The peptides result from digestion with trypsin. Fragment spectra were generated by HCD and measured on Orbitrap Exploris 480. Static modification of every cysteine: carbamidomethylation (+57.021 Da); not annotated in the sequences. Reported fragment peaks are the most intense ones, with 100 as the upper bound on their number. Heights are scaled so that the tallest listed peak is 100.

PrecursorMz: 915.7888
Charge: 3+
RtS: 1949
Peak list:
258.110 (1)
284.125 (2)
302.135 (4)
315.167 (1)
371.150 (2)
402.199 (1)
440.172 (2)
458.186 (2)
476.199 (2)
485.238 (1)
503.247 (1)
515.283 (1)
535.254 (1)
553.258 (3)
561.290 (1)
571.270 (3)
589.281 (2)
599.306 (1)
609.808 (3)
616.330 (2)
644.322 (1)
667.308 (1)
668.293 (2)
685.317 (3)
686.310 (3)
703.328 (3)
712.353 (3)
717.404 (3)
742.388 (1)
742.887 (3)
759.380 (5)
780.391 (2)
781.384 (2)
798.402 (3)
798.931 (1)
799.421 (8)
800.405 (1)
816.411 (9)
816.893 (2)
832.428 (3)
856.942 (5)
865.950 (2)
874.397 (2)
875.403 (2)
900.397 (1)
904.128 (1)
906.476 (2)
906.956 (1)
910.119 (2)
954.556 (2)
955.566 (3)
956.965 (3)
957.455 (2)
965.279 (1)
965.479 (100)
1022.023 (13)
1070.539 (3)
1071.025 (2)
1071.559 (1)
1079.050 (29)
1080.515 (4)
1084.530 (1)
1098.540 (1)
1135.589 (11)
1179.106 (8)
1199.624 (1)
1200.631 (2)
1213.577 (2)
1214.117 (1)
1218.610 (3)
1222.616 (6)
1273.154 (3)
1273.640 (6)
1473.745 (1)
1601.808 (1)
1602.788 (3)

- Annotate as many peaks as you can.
  - 965.479: y18^2+
- 1079.050: y20^2+
- 1022.023: y19^2+
- 1135.589: y21^2+
- 816.411: b8
- 1179.106: y22^2+
- 1222.616: y23^2+
- 759.380: y14^2+
- 302.135: b3
- 703.328: b7
- 571.270: b6-18
- 553.258: y10^2+
- 1273.154: y24^2+
- 798.402: b8-18
- 1218.610: y11
- 832.428: y7
- 956.965: y18-17^2+
- 686.310: b7-17
- 1070.539: y20-17^2+
- 717.404: y6
- 609.808: y11^2+
- 685.317: b7-18
- 458.186: b5-18
- 816.893: y15^2+
- 371.150: b4-18
- 589.281: b6
- 284.125: b3-18
- 910.119: precursor-17^3+
- 476.199: b5
- 315.167: SLN internal
- 402.199: SSLN internal
- 561.290: a6
- 1214.117: y23-17^2+

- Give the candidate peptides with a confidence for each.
  AETSSLNIPTVDLADLASDDSARVER - 99%

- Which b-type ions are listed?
  b3, b5, b6, b7 and b8.